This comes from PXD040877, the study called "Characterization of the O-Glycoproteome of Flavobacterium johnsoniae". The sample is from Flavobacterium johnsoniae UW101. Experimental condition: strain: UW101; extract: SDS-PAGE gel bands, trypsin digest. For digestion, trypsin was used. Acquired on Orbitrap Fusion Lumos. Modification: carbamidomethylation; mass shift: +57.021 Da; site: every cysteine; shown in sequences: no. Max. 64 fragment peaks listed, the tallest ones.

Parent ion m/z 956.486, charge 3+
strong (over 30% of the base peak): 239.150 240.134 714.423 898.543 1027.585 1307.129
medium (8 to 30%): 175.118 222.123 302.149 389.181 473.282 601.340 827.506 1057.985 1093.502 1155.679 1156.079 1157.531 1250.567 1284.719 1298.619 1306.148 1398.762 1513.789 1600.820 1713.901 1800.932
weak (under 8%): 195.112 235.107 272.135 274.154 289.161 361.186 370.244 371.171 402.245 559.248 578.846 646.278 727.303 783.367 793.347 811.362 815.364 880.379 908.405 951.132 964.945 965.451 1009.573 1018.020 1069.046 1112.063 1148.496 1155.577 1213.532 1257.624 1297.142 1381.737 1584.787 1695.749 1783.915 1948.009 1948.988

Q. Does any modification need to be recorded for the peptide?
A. Negative.

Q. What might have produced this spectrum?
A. QKPGFSSTSFSLSDNEKEAIIQALNR (confidence 99%)

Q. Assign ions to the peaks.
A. 239.150 -> b2-H2O, 240.134 -> b2-NH3, 1027.585 -> y9, 898.543 -> y8, 714.423 -> y6, 827.506 -> y7, 601.340 -> y5, 1600.820 -> y14, 1155.679 -> y10, 1306.148 -> y24++, 1398.762 -> y12, 473.282 -> y4, 1800.932 -> y16, 175.118 -> y1, 1713.901 -> y15, 1513.789 -> y13, 389.181 -> internal PGFS, 1284.719 -> y11, 302.149 -> internal PGF, 1156.079 -> y21++ M+1, 402.245 -> y3, 289.161 -> y2, 1381.737 -> y12-NH3, 1297.142 -> y24-H2O++, 235.107 -> internal FS, 1018.020 -> y18++, 1112.063 -> y20++, 1155.577 -> y21++, 1948.009 -> y17, 783.367 -> b15-H2O++, 1257.624 -> y23++, 1783.915 -> y16-NH3, 1695.749 -> b16-NH3, 1009.573 -> y9-H2O, 272.135 -> y2-NH3